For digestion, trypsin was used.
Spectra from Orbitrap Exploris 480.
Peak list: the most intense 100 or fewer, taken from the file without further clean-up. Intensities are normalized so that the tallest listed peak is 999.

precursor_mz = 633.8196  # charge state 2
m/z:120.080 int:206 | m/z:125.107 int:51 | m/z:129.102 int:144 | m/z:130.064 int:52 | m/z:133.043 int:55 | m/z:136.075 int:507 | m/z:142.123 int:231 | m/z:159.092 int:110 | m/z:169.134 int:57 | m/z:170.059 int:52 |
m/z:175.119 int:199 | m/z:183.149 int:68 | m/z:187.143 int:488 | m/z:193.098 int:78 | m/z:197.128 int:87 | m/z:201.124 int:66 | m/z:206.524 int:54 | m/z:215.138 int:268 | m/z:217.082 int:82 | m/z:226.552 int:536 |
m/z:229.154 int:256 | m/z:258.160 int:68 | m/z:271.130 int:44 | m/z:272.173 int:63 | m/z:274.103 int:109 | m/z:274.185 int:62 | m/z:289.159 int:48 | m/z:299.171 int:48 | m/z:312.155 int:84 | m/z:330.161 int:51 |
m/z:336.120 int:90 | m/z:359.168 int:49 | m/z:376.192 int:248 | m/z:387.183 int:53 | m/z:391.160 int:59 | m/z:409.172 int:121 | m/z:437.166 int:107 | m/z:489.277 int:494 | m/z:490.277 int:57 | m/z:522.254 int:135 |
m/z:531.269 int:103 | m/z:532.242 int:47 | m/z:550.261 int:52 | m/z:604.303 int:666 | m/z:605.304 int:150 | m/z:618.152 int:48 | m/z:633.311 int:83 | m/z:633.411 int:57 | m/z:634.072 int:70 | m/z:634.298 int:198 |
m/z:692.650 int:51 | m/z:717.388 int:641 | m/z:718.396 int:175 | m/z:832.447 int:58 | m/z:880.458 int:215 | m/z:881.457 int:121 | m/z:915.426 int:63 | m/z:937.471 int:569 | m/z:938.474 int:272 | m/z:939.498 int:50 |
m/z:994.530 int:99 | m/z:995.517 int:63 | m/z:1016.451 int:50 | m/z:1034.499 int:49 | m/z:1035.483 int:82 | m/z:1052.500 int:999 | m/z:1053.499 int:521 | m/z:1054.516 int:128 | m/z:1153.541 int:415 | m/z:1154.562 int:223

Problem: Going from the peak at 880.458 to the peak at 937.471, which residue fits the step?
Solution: For a gap of 57.013, the match is glycine (G), with residue mass 57.021.

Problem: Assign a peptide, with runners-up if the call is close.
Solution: ITDGYIDLSGGR (prob. 99%)

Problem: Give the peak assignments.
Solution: 175.119 (y1 +R), 289.159 (y3 +GG), 376.192 (y4 +S), 489.277 (y5 +L), 604.303 (y6 +D), 717.388 (y7 +I), 880.458 (y8 +Y), 937.471 (y9 +G), 1052.500 (y10 +D), 1153.541 (y11 +T), 215.138 (b2 +IT), 330.161 (b3 +D), 387.183 (b4 +G), 1035.483 (b10), 359.168 (y4-NH3), 1034.499 (y10-H2O), 197.128 (b2-H2O), 312.155 (b3-H2O), 532.242 (b5-H2O), 187.143 (a2), 201.124 (internal LS), 217.082 (internal TD), 274.103 (internal TDG), 336.120 (internal DGY), 437.166 (internal TDGY), 136.075 (imm Y), 490.277 (y5 M+1), 605.304 (y6 M+1), 718.396 (y7 M+1), 881.457 (y8 M+1), 938.474 (y9 M+1), 1053.499 (y10 M+1)

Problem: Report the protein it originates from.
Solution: Mpv17 / PMP22 family protein (CBS1_00065, A0ABX5QPC9), residues 153 to 164.

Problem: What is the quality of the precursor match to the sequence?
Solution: From the calculated m/z, 633.8199, an error of -0.4 ppm follows.